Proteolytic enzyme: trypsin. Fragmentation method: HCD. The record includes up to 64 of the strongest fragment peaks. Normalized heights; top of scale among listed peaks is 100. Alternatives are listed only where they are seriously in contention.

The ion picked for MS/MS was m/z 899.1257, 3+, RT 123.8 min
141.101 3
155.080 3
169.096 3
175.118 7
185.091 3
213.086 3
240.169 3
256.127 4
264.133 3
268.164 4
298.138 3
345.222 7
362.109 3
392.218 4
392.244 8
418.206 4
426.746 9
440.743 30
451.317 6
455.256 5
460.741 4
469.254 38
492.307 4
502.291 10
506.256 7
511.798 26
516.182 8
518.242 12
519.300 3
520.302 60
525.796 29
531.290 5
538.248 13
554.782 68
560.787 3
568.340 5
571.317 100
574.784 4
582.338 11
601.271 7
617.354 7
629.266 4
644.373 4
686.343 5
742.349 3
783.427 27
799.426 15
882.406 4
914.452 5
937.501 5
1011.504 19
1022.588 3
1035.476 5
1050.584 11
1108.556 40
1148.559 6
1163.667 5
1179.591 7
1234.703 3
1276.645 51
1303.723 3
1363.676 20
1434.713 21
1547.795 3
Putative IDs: {"[TMTpro]-SQPPS[Phospho]PGLIASPAPPDLDPEAVR": "very high"}
Mods: a TMTpro tag on the N-terminus and phosphorylation on S5 | Molecular formula: C110[13C]7H189N28[15N]2O40P | Precursor error: -1.4 ppm | Share of listed intensity explained: 72% | Observed mass: 2694.355 Da | Order taken from the database: P4-G7, P19-E20, A21-V22
Identified fragments: 141.101 = internal PA-CO | 155.080 = internal PG | 169.096 = internal PA | 175.118 = y1+ | 185.091 = internal SP | 213.086 = internal PD | 256.127 = internal ASP | 268.164 = internal PGL | 298.138 = internal PEA | 345.222 = y3+ | 362.109 = internal PPS[Phospho] | 392.244 = b1+ | 492.307 = a2+ | 502.291 = b2-H2O+ | 506.256 = y9++ | 516.182 = internal PPS[Phospho]PG | 520.302 = b2+ | 538.248 = internal PPDLD | 554.782 = y10++ | 571.317 = y5+ | 617.354 = b3+ | 629.266 = internal PPS[Phospho]PGL | 686.343 = y6+ | 783.427 = b5-H3PO4+ | 799.426 = y7+ | 914.452 = y8+ | 937.501 = b7-H3PO4+ | 1011.504 = y9+ | 1035.476 = b7+ | 1050.584 = b8-H3PO4+ | 1108.556 = y10+ | 1148.559 = b8+ | 1163.667 = b9-H3PO4+ | 1179.591 = y11+ | 1234.703 = b10-H3PO4+ | 1276.645 = y12+ | 1363.676 = y13+ | 1434.713 = y14+ | 1547.795 = y15+